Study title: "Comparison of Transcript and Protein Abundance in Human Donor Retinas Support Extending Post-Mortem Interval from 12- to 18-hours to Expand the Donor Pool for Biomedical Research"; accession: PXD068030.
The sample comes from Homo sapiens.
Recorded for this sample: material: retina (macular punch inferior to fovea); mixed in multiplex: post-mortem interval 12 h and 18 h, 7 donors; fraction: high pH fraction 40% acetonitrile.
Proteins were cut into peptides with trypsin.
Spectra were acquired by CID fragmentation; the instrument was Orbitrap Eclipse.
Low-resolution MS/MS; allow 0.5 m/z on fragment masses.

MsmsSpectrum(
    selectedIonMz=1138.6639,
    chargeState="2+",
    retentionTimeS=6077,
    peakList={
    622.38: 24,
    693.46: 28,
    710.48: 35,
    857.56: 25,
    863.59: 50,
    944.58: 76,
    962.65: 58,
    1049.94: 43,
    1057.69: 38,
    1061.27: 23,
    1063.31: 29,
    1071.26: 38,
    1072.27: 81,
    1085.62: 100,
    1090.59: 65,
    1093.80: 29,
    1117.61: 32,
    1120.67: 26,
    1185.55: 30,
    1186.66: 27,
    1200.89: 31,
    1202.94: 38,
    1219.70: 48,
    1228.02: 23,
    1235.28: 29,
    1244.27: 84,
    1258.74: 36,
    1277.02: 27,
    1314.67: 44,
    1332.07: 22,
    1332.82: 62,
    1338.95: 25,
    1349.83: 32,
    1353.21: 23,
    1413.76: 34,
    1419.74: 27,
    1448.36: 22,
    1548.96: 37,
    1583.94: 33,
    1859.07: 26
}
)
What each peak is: b3 (622.38); b4 (693.46); y4 (710.48); y5 (857.56); b6 (863.59); y6 (944.58); b7 (962.65); y7 (1057.69); b8 (1090.59); y8 (1186.66); b9 (1219.70); y9 (1314.67); b10 (1332.82); y10 (1413.76); b11 (1419.74); b12-18 (1548.96); y12 (1583.94); y15 (1859.07)
Potential peptides:
1. [TMTpro]-LGFAGLVQEISFGTTK[TMTpro] (confidence 99%)
PTMs: a TMTpro tag on the N-terminus and a TMTpro tag on K16
Chemical formula: C93[13C]14H172N20[15N]4O29
Theoretical neutral mass: 2275.3073 Da
Error: +2.6 ppm
Intensity explained: 47%
Bond coverage: 10 of 15
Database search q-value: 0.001
Protein: T-complex protein 1 subunit epsilon (CCT5, P48643)
Protein's organism: Homo sapiens
Measured neutral mass: 2275.313 Da
Order taken from the database: G2-F3, G5-L6, G13-K16